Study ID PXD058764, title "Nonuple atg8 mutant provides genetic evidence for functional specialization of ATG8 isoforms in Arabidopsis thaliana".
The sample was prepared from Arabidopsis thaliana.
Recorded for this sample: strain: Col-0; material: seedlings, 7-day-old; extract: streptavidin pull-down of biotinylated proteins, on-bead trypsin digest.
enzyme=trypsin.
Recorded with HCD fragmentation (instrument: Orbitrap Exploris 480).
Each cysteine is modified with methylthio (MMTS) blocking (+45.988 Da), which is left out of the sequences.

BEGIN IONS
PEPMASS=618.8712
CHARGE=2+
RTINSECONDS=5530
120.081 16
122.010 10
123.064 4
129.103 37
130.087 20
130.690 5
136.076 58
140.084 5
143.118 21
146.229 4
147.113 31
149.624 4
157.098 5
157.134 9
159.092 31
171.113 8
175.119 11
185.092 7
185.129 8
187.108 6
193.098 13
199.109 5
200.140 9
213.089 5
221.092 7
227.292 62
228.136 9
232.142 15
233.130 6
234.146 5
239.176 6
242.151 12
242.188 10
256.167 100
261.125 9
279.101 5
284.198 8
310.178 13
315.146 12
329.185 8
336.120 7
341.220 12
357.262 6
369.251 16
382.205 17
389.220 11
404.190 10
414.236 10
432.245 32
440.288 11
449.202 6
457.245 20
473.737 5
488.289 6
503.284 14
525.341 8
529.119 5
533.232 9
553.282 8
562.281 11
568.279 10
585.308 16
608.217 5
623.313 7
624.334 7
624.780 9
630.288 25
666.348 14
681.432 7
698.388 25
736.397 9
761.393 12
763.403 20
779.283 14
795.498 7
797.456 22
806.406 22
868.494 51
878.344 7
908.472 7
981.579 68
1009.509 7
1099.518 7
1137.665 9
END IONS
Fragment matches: y1 147.113, y2 310.178, y3 457.245, y4 585.308, y5 698.388, y6 797.456, y7 868.494, y8 981.579, y9 1137.665, b2 256.167, b3 369.251, b4 440.288, y1-H2O 129.103, y1-NH3 130.087, y4-NH3 568.279, internal LAV 284.198, internal K[Formyl]LA 341.220, internal LQF 389.220, internal VLQF 488.289, F immonium 120.081, Y immonium 136.076
Proposed peptides:
- VK[Formyl]LAVLQFYK, 85%
- something else, 15%
Calculated mass: 1235.7278 Da; Error: +0.0 ppm